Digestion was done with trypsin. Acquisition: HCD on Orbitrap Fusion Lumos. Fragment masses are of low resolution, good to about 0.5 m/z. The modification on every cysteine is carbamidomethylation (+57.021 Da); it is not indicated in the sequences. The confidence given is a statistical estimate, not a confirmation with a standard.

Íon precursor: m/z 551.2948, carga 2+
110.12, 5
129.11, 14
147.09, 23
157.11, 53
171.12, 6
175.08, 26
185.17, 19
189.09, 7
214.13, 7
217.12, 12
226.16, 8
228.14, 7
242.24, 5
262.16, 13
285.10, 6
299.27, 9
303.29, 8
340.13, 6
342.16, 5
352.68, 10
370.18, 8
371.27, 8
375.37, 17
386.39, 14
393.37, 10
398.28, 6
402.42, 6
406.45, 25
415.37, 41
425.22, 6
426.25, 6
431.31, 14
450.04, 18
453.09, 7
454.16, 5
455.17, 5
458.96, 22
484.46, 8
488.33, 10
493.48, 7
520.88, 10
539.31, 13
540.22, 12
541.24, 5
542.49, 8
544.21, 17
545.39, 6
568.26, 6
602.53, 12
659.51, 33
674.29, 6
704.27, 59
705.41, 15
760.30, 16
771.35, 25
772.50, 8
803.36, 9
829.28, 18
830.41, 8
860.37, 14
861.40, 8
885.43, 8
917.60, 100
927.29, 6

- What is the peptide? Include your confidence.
  ALGGVCLQQR (confidence 99%)

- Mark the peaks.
  y8 917.60
y5 704.27
a2 157.11
y1 175.08
b2 185.17
y4 544.21
y5+i 705.41
y3 431.31
y7 860.37
y5^2 352.68
b4 299.27
y6 803.36
y7+i 861.40
y2 303.29
p-H2O^2 542.49
a3 214.13
y4+i 545.39
b9 927.29
y2-H2O 285.10
y6^2 402.42
b5 398.28
b3 242.24

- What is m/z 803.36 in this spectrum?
  The peak at m/z 803.36 is y6: the last 6 residues (VCLQQR), charge 1+.

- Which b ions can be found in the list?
  b2, b3, b4, b5 and b9.

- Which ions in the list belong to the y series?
  y1, y2, y3, y4, y5, y6, y7 and y8.